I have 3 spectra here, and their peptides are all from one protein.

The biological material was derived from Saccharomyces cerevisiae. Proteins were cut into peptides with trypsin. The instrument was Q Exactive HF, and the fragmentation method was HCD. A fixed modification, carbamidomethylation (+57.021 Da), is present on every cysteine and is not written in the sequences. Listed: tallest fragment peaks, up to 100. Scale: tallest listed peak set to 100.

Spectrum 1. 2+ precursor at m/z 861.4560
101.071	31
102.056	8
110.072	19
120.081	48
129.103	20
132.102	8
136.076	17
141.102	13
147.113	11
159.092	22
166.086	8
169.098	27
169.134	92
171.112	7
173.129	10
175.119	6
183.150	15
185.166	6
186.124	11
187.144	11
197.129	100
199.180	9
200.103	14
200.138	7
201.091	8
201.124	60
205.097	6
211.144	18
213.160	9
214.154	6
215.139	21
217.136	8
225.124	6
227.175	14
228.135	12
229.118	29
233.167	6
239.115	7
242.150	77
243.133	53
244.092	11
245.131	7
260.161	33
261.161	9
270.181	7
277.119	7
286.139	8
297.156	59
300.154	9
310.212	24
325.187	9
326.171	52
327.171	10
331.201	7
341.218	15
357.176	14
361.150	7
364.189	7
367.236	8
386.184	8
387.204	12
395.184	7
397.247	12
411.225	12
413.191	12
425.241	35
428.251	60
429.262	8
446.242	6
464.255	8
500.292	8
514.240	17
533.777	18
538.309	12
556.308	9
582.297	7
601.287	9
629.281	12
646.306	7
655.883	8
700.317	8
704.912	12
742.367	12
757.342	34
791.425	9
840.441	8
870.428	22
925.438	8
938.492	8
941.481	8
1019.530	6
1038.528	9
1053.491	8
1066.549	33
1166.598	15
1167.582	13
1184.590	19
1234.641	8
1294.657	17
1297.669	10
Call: DLPVLGWTHFQPAQL
Confidence: very strong
Annotated peaks:
- 101.07: Imm-Q
- 110.07: Imm-H
- 120.08: Imm-F
- 132.10: y1
- 159.09: Imm-W
- 201.12: a2
- 229.12: b2
- 242.15: y2-H2O
- 243.13: y2-NH3
- 260.16: y2
- 270.18: int VLG
- 297.16: int QPA
- 310.21: int LPV
- 326.17: b3
- 331.20: y3
- 367.24: int PVLG
- 386.18: int THF
- 397.25: a4
- 411.23: y4-NH3
- 413.19: int HFQ
- 425.24: b4
- 428.25: y4
- 514.24: int THFQ
- 556.31: y5
- 840.44: y7
- 941.48: y8
- 1019.53: b9
- 1166.60: b10
- 1184.59: y10
- 1294.66: b11
- 1297.67: y11

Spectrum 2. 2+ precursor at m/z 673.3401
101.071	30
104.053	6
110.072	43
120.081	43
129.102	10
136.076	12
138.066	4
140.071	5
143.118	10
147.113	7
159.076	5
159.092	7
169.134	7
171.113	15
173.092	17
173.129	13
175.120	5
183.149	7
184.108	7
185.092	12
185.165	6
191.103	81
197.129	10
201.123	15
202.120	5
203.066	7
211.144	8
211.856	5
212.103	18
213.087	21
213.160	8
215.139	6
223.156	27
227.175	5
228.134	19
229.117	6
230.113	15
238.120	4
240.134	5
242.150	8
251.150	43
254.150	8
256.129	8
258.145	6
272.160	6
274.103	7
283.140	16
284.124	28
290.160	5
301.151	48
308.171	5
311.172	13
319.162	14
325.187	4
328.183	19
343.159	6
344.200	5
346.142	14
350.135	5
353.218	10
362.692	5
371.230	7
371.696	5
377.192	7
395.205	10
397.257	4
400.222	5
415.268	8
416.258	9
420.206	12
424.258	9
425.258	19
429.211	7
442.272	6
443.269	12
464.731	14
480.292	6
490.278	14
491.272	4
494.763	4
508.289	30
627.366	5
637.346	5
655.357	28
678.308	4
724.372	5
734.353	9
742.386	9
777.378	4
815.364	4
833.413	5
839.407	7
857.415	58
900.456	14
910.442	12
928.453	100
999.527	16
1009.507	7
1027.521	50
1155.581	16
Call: HLGSLFSDAVQTA
Confidence: very strong
Annotated peaks:
- 101.07: Imm-Q
- 110.07: Imm-H
- 120.08: Imm-F
- 143.12: int LG-CO
- 171.11: int LG
- 173.09: y2-H2O
- 173.13: int SL-CO
- 191.10: y2
- 201.12: int SL
- 202.12: int QT-CO
- 203.07: int SD
- 212.10: int QT-H2O
- 223.16: a2
- 228.13: int VQ
- 230.11: int QT
- 240.13: int LGS-H2O
- 251.15: b2
- 258.15: int LGS
- 274.10: int SDA
- 290.16: b3-H2O
- 301.15: y3-H2O
- 308.17: b3
- 319.16: y3
- 328.18: b6(2+)
- 350.14: int FSD
- 362.69: b7-H2O(2+)
- 371.23: int LGSL
- 371.70: b7(2+)
- 377.19: b4-H2O
- 395.21: b4
- 400.22: y4-H2O
- 420.21: b8-H2O(2+)
- 429.21: b8(2+)
- 464.73: b9(2+)
- 480.29: a5
- 490.28: b5-H2O
- 508.29: b5
- 627.37: a6
- 637.35: b6-H2O
- 655.36: b6
- 724.37: b7-H2O
- 742.39: b7
- 839.41: b8-H2O
- 857.42: b8
- 900.46: a9
- 910.44: b9-H2O
- 928.45: b9
- 999.53: a10
- 1009.51: b10-H2O
- 1027.52: b10
- 1155.58: b11

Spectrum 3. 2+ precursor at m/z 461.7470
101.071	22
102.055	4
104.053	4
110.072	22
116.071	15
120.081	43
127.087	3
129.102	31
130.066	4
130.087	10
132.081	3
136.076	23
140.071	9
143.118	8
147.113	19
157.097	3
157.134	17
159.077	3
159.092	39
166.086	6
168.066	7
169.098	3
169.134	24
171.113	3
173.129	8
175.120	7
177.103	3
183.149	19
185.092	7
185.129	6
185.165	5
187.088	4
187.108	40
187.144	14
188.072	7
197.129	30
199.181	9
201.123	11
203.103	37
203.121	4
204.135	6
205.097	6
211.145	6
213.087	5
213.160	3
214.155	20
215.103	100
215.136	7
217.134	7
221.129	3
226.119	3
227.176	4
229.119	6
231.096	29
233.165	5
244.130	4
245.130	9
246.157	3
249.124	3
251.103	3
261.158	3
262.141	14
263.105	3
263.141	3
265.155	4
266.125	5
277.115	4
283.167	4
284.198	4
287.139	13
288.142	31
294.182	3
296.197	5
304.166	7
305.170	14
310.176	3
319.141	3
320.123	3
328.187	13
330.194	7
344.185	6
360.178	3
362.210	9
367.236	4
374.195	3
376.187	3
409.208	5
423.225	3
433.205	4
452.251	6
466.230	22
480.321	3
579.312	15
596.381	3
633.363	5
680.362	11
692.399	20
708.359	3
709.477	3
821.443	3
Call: TELLGFDK
Confidence: very strong
Annotated peaks:
- 102.06: Imm-E
- 120.08: Imm-F
- 129.10: y1-H2O
- 130.09: y1-NH3
- 147.11: y1
- 203.10: a2
- 213.09: b2-H2O
- 231.10: b2
- 244.13: y2-H2O
- 262.14: y2
- 284.20: int LLG
- 320.12: int GFD
- 344.19: b3
- 409.21: y3
- 466.23: y4
- 579.31: y5
- 692.40: y6
- 821.44: y7

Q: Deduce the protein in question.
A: Adenylosuccinate lyase (ADE13, Q05911).

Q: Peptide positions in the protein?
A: DLPVLGWTHFQPAQL (148-162), TELLGFDK (224-231), HLGSLFSDAVQTA (307-319).

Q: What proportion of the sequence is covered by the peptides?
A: The protein has 482 residues and they cover 36 of them (7%).